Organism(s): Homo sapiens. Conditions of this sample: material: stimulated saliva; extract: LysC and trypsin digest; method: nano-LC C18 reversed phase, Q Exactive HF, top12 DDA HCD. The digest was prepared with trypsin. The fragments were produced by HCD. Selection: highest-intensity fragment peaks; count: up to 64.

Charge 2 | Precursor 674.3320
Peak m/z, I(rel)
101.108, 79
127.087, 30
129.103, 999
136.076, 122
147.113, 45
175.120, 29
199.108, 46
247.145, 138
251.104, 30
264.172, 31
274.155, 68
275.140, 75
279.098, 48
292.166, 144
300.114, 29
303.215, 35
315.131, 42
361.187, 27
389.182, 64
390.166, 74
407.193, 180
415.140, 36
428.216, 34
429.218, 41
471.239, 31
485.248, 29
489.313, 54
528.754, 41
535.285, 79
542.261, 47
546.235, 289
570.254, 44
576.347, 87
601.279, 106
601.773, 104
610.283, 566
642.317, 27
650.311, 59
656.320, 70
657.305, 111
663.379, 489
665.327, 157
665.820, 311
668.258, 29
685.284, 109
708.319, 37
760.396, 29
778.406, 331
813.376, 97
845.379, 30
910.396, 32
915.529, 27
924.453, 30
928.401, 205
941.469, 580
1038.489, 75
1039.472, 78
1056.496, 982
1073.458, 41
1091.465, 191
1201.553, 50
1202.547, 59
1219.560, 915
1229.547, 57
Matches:
1) KYDYDSSSVRK: secure
Mods: none; Elemental formula: C58H90N16O21; Calculated monoisotopic mass: 1346.6466 Da; Precursor mass error: +2.1 ppm; Cleavages seen: 9 of 10; Source protein: Protein Niban 2 (NIBAN2, Q96TA1); Residues: 479-489; Observed mass: 1346.649 Da; Stretches of unproven order: S8-V9
Labelled peaks: 101.108 (a1); 129.103 (y1-H2O); 136.076 (Y immonium); 147.113 (y1); 251.104 (internal YD-CO); 264.172 (a2); 274.155 (b2-H2O); 275.140 (b2-NH3); 279.098 (internal YD); 292.166 (b2); 303.215 (y2); 389.182 (b3-H2O); 390.166 (b3-NH3); 407.193 (b3); 471.239 (y8++); 489.313 (y4); 528.754 (y9++); 542.261 (a4); 570.254 (b4); 576.347 (y5); 601.279 (b10++); 601.773 (y10-NH3++); 610.283 (y10++); 663.379 (y6); 665.327 (precursor-H2O++); 665.820 (precursor-NH3++); 668.258 (b5-NH3); 685.284 (b5); 760.396 (y7-H2O); 778.406 (y7); 941.469 (y8); 1038.489 (y9-H2O); 1039.472 (y9-NH3); 1056.496 (y9); 1201.553 (b10); 1202.547 (b10 isotope); 1219.560 (y10)